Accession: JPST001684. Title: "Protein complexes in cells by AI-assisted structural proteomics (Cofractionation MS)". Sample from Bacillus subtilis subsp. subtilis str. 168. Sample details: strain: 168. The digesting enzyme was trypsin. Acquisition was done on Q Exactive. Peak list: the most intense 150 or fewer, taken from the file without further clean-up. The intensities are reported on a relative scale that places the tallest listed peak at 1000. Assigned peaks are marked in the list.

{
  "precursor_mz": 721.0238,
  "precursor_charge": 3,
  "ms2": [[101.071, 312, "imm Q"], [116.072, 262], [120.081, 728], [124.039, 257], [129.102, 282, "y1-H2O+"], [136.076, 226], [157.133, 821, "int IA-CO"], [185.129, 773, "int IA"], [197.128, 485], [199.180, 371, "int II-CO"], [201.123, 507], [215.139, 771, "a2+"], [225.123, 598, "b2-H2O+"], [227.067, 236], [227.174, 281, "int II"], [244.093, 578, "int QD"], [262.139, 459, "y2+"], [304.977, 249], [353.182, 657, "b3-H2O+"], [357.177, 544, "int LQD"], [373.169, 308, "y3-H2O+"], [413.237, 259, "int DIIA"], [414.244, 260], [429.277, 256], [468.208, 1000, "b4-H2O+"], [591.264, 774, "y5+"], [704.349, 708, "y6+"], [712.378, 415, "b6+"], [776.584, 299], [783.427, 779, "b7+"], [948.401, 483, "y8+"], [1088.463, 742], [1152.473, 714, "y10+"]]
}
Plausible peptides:
- ELQDIIAILGM(+15.99)DELGE(+14.02)EDK - 30%
- ELQDIIAILGM(+15.99)DELGEE(+14.02)DK - 5%
Measured neutral mass: 2160.050 Da